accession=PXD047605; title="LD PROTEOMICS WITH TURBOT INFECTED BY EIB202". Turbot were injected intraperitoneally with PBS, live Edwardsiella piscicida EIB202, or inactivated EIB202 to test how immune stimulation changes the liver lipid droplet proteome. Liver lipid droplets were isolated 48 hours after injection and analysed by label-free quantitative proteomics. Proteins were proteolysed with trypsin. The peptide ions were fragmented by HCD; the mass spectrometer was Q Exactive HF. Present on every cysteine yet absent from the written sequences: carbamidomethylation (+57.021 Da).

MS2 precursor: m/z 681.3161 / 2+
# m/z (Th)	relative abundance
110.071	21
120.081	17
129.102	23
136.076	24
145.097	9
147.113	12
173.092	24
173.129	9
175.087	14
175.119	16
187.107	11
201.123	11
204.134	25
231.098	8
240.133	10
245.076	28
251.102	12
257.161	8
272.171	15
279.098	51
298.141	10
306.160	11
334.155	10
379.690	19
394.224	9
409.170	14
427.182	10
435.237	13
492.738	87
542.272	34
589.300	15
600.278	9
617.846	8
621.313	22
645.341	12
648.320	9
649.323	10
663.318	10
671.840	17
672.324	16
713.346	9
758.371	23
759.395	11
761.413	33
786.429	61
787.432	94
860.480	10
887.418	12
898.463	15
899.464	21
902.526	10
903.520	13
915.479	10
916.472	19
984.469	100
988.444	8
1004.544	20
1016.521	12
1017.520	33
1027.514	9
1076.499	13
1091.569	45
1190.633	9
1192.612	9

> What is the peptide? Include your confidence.
YDVPEHWYPR (confidence 0.99)

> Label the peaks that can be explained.
110.071 (Imm-H), 136.076 (Imm-Y), 175.119 (y_1), 251.102 (a_2), 272.171 (y_2), 279.098 (b_2), 379.690 (y_5²⁺), 435.237 (y_3), 492.738 (y_7²⁺), 542.272 (y_8²⁺), 621.313 (y_4), 758.371 (y_5), 887.418 (y_6), 984.469 (y_7)
Probable co-eluting peptide: TAVSGSVGTVLESR (2+, m/z 681.86): 173.092 (b_2), 761.413 (y_7), 860.480 (y_8), 1004.544 (y_10), 1091.569 (y_11), 1190.633 (y_12)